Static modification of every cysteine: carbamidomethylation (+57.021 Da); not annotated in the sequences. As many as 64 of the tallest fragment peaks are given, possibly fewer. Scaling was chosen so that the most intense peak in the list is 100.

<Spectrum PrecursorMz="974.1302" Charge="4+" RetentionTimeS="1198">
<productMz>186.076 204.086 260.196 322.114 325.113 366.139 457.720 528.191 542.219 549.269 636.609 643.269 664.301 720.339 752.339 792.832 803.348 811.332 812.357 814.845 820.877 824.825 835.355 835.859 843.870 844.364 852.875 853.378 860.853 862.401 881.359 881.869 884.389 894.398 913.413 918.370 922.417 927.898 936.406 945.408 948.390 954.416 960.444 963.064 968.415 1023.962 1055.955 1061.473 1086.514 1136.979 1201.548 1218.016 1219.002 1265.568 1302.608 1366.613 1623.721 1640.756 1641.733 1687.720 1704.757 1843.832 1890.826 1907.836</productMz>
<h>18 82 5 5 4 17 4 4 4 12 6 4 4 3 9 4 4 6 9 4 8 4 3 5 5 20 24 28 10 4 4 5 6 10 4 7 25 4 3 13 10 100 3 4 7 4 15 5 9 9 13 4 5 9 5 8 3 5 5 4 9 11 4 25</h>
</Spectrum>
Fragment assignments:
y2 260.196
y4 549.269
y5 664.301
y6 811.332
y7 948.390
y8 1061.473
y10 1265.568
y11 1366.613
y12++ 752.339
y7-CH4SO 884.389
y11-CH4SO 1302.608
y12-CH4SO++ 720.339
b3-NH3 322.114
HexNAc-H2O 186.076
HexNAc 204.086
HexHexNAc 366.139
Hex2HexNAc 528.191
Y1+++ 636.609
Y0++ 852.875
Y1++ 954.416
Y2++ 1055.955
Y3++ 1136.979
Y4++ 1218.016
Y0 1704.757
Y1 1907.836
Y0++ iso1 853.378
Call: SN[Glycan:HexNAc2Hex11]HTGFLHM[Oxidation]DCEIK - highly likely, 90%
Formula: C153H245N23O89S2
Error: +3.2 ppm
Matched intensity: 63%
Bond coverage: 9 of 13
Protein: Inactive rhomboid protein 2 (RHBDF2, Q6PJF5)
Organism: Homo sapiens
Neutral mass: 3892.492 Da

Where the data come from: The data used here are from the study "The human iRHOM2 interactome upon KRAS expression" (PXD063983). Material from Homo sapiens was analysed. Sample conditions: material: cells (anti-HA immunoprecipitate); genotype: HA-iRhom2 wild type; treatment: GFP control; medium: DMEM high glucose with 10% FBS; extract: anti-HA pull-down, on-bead tryptic digest. Digestion of the proteins employed trypsin. Mass spectrometer Q Exactive, fragmentation HCD.